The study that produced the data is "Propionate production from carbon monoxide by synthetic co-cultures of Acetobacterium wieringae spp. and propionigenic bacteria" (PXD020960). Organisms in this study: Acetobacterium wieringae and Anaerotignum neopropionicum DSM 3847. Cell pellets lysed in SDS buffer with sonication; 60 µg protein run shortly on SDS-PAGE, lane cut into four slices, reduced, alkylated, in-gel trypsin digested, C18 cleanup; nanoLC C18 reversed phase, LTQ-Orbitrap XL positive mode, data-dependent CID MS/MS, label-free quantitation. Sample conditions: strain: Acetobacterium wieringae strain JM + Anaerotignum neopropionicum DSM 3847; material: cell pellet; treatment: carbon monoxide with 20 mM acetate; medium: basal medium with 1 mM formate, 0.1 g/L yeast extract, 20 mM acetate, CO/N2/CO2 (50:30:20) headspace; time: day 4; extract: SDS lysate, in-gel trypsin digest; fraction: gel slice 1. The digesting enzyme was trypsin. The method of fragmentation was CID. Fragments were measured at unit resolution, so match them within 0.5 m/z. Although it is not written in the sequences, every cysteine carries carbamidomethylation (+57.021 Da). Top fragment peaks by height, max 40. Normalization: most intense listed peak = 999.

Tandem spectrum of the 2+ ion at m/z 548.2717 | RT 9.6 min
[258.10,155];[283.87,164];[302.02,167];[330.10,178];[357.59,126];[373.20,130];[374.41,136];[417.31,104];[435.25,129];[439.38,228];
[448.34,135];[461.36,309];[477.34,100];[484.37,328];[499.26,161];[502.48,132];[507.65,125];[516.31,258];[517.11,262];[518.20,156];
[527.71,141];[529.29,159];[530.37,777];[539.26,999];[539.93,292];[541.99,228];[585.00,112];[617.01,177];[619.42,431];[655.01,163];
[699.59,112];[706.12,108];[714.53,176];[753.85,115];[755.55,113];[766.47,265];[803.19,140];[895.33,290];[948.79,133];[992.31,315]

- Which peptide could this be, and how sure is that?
  LSEM[Oxidation]ASSVQK (prob. 99%)

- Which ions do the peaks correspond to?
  {"330.10": "b3", "374.41": "y3", "448.34": "y8++", "461.36": "y4", "477.34": "b4", "530.37": "b5-H2O or y5-H2O", "539.26": "p-H2O++", "619.42": "y6", "766.47": "y7"}